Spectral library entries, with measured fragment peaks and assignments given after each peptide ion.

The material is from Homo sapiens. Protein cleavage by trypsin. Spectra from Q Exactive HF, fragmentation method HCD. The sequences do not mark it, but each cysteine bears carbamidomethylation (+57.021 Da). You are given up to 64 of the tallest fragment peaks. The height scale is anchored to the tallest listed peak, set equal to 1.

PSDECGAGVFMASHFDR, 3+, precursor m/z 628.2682
120.081:1.00 "immonium F"
732.343:0.70 "y6"
1010.451:0.63 "y8"
175.119:0.56 "y1"
129.102:0.53
661.305:0.51 "y5"
288.203:0.51
863.383:0.47 "y7"
233.165:0.45
136.076:0.43
219.113:0.30 "y3++"
774.268:0.30 "b8"
261.160:0.29
564.256:0.28
960.451:0.24
574.275:0.24 "y4"
958.456:0.24
619.298:0.23 "y11++"
437.219:0.23 "y3"
812.383:0.22
204.134:0.22
244.165:0.22
805.431:0.21
873.339:0.21 "b9"
216.098:0.21
157.097:0.20 "a2"
300.119:0.20 "b3"
719.331:0.20
969.501:0.20
147.113:0.19
185.092:0.18 "b2"
1166.541:0.18 "y10"
505.729:0.17 "y8++"
706.366:0.17
143.118:0.16
267.116:0.16
213.160:0.16
268.165:0.15
804.420:0.15
185.165:0.15
287.640:0.15 "y4++"
812.898:0.15
762.867:0.15
429.161:0.15 "b4"
606.301:0.14
833.417:0.14
705.361:0.14
366.674:0.13 "y6++"
832.412:0.13
269.113:0.13
968.495:0.13
941.585:0.12
1042.497:0.12
201.123:0.12
613.299:0.12
432.191:0.12 "y7++"
342.093:0.11
229.118:0.11
1020.412:0.11 "b10"
756.258:0.11 "b8-H2O"
475.237:0.10
251.122:0.10
331.156:0.10 "y5++"
836.367:0.09
Assignment confidence: 0.99